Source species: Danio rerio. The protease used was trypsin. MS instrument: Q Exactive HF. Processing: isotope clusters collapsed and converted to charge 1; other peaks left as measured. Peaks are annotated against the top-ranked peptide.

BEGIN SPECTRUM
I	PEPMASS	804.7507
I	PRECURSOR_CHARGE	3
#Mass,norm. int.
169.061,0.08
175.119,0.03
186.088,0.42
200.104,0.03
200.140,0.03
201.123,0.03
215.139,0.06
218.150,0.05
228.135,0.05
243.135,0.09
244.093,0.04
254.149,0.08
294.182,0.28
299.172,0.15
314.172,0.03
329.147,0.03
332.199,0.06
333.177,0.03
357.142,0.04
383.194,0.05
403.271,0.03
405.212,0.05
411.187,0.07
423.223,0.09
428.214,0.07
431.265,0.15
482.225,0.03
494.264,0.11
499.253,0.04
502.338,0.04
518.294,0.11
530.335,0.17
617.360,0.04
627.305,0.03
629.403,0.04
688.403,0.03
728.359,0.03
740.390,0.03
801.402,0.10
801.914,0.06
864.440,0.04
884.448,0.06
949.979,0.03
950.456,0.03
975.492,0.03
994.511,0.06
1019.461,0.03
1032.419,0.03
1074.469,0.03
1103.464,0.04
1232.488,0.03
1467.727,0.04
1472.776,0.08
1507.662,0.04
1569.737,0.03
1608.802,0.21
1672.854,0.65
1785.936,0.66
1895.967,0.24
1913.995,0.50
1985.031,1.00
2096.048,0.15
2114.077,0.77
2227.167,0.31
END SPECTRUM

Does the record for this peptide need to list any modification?
Yes, report carbamidomethylation on K19.

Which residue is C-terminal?
It is lysine (K).

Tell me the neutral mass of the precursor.
A neutral mass of 2411.230 Da follows from (m/z − 1.00728) × 3.

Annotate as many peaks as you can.
| m/z | ion |
|---|---|
| 218.150 | y2 |
| 333.177 | y3 |
| 518.294 | y4 |
| 617.360 | y5 |
| 688.403 | y6 |
| 1472.776 | y13 |
| 1672.854 | y15 |
| 1785.936 | y16 |
| 1913.995 | y17 |
| 1985.031 | y18 |
| 2114.077 | y19 |
| 2227.167 | y20 |
| 186.088 | b2 |
| 299.172 | b3 |
| 428.214 | b4 |
| 499.253 | b5 |
| 627.305 | b6 |
| 740.390 | b7 |
| 200.140 | y2-H2O |
| 201.123 | y2-NH3 |
| 2096.048 | y19-H2O |
| 169.061 | b2-NH3 |
| 411.187 | b4-NH3 |
| 482.225 | b5-NH3 |
| 200.104 | AQ internal |
| 215.139 | LE-CO internal |
| 228.135 | NL internal |
| 243.135 | LE internal |
| 314.172 | LEA internal |
| 329.147 | EAQ internal |

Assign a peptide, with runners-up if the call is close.
ANLEAQIAEAEERGELAVK(cam)DAK
Estimated confidence: fairly high, 90%